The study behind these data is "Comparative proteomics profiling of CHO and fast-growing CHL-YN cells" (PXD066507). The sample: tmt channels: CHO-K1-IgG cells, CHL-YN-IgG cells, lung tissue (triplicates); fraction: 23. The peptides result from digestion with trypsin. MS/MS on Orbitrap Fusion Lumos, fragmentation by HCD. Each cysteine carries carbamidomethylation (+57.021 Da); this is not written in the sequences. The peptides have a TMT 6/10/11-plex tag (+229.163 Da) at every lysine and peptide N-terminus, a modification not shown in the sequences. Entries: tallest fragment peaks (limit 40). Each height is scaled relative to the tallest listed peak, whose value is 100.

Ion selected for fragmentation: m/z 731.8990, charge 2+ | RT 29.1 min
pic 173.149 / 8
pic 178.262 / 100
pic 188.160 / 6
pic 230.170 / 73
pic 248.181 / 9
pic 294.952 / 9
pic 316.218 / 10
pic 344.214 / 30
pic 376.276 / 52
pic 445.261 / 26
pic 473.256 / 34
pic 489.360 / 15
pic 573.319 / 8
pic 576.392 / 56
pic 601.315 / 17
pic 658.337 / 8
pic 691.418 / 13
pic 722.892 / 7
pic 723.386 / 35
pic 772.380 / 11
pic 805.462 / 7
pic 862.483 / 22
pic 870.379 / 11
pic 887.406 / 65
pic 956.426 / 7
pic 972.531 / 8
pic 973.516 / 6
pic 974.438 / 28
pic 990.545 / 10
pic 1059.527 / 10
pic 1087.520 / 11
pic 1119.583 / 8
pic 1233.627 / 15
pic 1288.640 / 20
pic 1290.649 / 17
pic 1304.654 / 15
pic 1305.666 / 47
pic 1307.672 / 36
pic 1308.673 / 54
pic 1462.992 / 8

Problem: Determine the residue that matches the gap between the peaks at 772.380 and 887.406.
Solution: Between the peaks lies a gap of 115.026, matching aspartate (D), for which the residue mass is 115.027.

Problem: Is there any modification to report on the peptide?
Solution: None to report.

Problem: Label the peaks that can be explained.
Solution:
y1	376.276
y2	489.360
y3	576.392
y4	691.418
y5	805.462
y6	862.483
y7	990.545
y8	1119.583
b1	344.214
b2	473.256
b3	601.315
b4	658.337
b5	772.380
b6	887.406
b7	974.438
b8	1087.520
y7-H2O	972.531
y7-NH3	973.516
b6-NH3	870.379
b7-H2O	956.426
a1	316.218
a2	445.261
a3	573.319
a8	1059.527
precursor-H2O^2	722.892
precursor-NH3^2	723.386
tag ion	230.170

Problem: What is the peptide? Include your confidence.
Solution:
1. NEQGNDSIK [near certain, 99%]

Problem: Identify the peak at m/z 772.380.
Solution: The identity of the m/z 772.380 peak is b5: the first 5 residues (NEQGN), charge 1+.